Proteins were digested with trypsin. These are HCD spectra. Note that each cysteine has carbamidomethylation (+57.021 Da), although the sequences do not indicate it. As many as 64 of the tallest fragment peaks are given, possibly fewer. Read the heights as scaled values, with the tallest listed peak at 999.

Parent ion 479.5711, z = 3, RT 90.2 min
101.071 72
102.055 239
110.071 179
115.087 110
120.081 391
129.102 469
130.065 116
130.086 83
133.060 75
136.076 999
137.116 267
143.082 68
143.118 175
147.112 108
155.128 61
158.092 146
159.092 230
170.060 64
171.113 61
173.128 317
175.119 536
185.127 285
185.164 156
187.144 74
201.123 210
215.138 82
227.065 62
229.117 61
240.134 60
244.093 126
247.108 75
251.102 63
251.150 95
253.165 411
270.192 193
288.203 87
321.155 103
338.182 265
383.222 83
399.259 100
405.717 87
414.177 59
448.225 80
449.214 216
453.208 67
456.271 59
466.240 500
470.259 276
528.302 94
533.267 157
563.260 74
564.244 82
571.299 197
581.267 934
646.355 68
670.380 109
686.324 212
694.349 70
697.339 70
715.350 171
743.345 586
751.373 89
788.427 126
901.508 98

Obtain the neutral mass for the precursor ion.
Applying (m/z − 1.00728) × 3 yields 1435.691 Da.

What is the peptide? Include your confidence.
IRWN[Deamidated]DGLDQYR (very high, 99%)

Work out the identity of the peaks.
ion	m/z
imm. Q	101.071
imm. Y	136.076
internal GL-CO	143.118
y(1)-NH3	158.092
imm. W	159.092
internal GL	171.113
y(1)	175.119
internal LD-CO	201.123
internal LD	229.117
internal DQ	244.093
b(2)-NH3	253.165
b(2)	270.192
y(2)-NH3	321.155
y(2)	338.182
y(3)-NH3	449.214
b(3)	456.271
y(3)	466.240
y(4)-H2O	563.260
y(4)-NH3	564.244
b(4)	571.299
y(4)	581.267
b(5)	686.324
y(5)	694.349
a(6)	715.350
b(6)	743.345
y(6)	751.373

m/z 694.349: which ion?
That's y(5) at m/z 694.349, in other words the last 5 residues (LDQYR), charge 1+.

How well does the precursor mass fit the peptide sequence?
By calculation the m/z is 479.5688, which means an error of +4.9 ppm.